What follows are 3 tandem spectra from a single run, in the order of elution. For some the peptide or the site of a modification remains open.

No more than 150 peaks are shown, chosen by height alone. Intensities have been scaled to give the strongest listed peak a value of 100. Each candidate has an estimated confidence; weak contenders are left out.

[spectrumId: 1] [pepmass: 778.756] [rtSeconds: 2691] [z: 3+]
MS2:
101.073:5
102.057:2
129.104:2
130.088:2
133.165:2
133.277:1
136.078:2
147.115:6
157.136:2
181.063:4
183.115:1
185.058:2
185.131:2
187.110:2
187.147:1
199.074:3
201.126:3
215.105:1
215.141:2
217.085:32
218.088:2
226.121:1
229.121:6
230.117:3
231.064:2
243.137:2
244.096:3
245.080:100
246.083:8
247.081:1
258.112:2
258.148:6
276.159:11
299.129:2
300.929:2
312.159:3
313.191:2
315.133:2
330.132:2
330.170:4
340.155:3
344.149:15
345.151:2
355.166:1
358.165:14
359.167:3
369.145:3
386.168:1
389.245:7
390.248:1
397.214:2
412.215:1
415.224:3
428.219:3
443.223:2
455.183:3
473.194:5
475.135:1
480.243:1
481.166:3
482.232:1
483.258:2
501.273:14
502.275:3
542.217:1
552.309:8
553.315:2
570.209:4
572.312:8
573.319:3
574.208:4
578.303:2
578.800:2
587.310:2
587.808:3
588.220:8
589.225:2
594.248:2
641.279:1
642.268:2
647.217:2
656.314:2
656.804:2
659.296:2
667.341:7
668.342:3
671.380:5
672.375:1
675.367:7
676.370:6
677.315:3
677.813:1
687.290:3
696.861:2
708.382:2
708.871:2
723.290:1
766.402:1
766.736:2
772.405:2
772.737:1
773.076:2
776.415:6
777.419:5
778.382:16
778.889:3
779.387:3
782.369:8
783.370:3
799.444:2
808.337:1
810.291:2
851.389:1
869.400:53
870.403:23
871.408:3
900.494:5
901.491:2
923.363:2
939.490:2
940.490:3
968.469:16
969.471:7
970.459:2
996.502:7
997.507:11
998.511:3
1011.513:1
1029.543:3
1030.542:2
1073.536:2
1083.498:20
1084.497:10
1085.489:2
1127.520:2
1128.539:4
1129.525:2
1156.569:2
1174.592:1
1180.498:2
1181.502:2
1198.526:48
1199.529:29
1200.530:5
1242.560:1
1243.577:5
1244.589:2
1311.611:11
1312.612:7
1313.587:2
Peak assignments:
| m/z | ion |
|---|---|
| 147.115 | y1 +K |
| 276.159 | y2 +E |
| 501.273 | y5 +PGA |
| 572.312 | y6 +A |
| 671.380 | y7 +V |
| 799.444 | y8 +Q |
| 900.494 | y9 +T |
| 258.112 | b2 +QE |
| 386.168 | b3 +Q |
| 1029.543 | b20++ |
| 129.104 | y1-H2O |
| 130.088 | y1-NH3 |
| 258.148 | y2-H2O |
| 330.170 | y3-NH3 |
| 483.258 | y5-H2O |
| 1011.513 | y10-H2O |
| 369.145 | b3-NH3 |
| 482.232 | b4-NH3 |
| 708.382 | b6-H2O |
| 480.243 | b9-H2O++ |
| 1174.592 | b11-NH3 |
| 587.310 | b11-H2O++ |
| 587.808 | b11-NH3++ |
| 708.871 | b13-NH3++ |
| 101.073 | a1 |
| 230.117 | a2 |
| 772.405 | precursor-H2O+++ |
| 102.057 | imm E |
| 502.275 | y5 M+1 |
| 573.319 | y6 M+1 |
| 772.737 | precursor-H2O+++ M+1 |
| 773.076 | precursor-H2O+++ M+2 |
| 901.491 | y9 M+1 |
Top hit: QEQLINHGGITLETQVAPGAEK isolated at M+1
P(correct): 0.90
Could also be: none
Formula: C100H165N29O35; Bond coverage: 9 of 21

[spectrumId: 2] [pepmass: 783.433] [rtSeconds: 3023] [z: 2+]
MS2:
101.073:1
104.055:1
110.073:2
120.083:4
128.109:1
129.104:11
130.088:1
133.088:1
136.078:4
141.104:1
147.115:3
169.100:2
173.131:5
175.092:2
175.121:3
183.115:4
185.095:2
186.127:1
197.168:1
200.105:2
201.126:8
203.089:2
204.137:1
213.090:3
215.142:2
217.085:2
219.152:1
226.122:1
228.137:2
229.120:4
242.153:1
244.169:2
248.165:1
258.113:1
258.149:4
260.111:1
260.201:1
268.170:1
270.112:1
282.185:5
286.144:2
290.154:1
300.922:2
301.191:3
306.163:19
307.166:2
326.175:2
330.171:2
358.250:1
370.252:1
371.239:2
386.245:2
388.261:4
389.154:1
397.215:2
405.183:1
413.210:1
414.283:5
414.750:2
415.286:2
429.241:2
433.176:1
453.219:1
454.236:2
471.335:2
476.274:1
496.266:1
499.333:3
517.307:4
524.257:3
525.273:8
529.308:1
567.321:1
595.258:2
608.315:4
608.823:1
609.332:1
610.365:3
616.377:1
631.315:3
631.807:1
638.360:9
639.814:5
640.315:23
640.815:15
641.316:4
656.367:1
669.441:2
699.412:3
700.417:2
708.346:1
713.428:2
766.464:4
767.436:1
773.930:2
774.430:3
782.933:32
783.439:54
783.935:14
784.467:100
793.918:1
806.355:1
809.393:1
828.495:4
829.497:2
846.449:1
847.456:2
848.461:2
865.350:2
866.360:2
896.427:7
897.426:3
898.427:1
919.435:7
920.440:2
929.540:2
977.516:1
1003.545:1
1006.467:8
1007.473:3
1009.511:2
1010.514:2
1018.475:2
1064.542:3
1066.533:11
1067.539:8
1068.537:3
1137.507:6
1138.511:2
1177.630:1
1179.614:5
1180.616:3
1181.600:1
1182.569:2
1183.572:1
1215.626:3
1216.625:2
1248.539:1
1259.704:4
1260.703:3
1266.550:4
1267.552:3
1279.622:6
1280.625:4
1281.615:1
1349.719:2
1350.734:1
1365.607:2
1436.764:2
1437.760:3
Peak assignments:
| m/z | ion |
|---|---|
| 175.121 | y1 +R |
| 306.163 | y2 +M |
| 595.258 | y5 +SSD |
| 708.346 | y6 +I |
| 809.393 | y7 +T |
| 896.427 | y8 +S |
| 1009.511 | y9 +L |
| 1066.533 | y10 +G |
| 1179.614 | y11 +L |
| 1349.719 | y13 +GL |
| 1436.764 | y14 +S |
| 386.245 | b4 |
| 499.333 | b5 +L |
| 669.441 | b7 +GL |
| 1259.704 | b13 |
| 358.250 | a4 |
| 471.335 | a5 |
| 773.930 | precursor-H2O++ |
| 782.933 | precursor++ |
| 258.149 | SGL internal |
| 104.055 | imm M |
| 307.166 | y2 M+1 |
| 774.430 | precursor-H2O++ M+1 |
| 783.439 | precursor++ M+1 |
| 783.935 | precursor++ M+2 |
| 897.426 | y8 M+1 |
| 898.427 | y8 M+2 |
| 1010.514 | y9 M+1 |
| 1067.539 | y10 M+1 |
| 1068.537 | y10 M+2 |
| 1180.616 | y11 M+1 |
| 1260.703 | b13 M+1 |
| 1350.734 | y13 M+1 |
| 1437.760 | y14 M+1 |
Top hit: KSGLLGLSTISSDMR isolated at M+1
P(correct): 0.50
Could also be: KSGLLGISTISSDMR isolated at M+1 (confidence 0.50)

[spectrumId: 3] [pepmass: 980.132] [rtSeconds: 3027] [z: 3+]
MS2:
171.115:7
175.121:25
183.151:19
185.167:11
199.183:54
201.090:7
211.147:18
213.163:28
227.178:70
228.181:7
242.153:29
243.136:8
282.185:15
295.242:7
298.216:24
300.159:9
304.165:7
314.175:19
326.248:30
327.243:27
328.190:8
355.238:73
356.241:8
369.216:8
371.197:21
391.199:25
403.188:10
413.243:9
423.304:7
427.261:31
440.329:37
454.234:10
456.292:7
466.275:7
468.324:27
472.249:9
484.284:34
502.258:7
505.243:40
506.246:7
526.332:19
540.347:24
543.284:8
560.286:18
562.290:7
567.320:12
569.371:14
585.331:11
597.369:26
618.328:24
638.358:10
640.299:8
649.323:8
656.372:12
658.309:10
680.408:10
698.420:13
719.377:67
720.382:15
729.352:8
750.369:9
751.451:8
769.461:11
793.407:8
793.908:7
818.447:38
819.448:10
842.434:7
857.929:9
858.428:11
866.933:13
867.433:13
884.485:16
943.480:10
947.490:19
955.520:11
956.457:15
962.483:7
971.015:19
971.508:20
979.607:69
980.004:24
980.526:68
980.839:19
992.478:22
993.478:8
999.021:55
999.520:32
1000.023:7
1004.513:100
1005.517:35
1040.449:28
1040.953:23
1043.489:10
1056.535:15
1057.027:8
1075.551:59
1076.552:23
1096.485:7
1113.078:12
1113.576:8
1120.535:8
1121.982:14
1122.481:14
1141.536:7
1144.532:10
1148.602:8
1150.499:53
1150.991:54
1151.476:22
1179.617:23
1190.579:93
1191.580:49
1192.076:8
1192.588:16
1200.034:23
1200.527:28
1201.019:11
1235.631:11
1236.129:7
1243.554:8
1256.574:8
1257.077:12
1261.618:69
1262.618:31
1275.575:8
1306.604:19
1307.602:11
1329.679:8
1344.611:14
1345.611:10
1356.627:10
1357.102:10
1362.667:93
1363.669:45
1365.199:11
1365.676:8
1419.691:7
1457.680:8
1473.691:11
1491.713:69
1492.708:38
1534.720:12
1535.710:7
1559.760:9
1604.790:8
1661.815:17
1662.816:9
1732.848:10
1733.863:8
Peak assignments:
| m/z | ion |
|---|---|
| 175.121 | y1 +R |
| 560.286 | y6 |
| 956.457 | y10 |
| 1043.489 | y11 +S |
| 1144.532 | y12 +T |
| 1275.575 | y13 +M |
| 1040.449 | y21++ |
| 1121.982 | y22++ +Y |
| 1150.499 | y23++ +G |
| 1200.034 | y24++ +V |
| 1256.574 | y25++ +L |
| 227.178 | b2 +IL |
| 298.216 | b3 +A |
| 427.261 | b4 +E |
| 540.347 | b5 +L |
| 199.183 | a2 |
| 228.181 | b2 M+1 |
| 1040.953 | y21++ M+1 |
| 1122.481 | y22++ M+1 |
| 1200.527 | y24++ M+1 |
| 1201.019 | y24++ M+2 |
| 1257.077 | y25++ M+1 |
Top hit: ILAELVGYGSSSDAYHMTSPSPDGEGAAR
P(correct): 0.90
Could also be: none
Formula: C125H192N34O46S; Bond coverage: 13 of 28

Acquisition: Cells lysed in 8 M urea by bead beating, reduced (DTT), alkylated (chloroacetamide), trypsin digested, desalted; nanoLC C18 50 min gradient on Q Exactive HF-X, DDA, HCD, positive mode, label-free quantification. Recorded for this sample: material: bacterial cells; medium: meat simulation medium; time: exponential growth phase. Protease used: trypsin. Peptides were fragmented with HCD and the spectra were recorded on Q Exactive HF-X.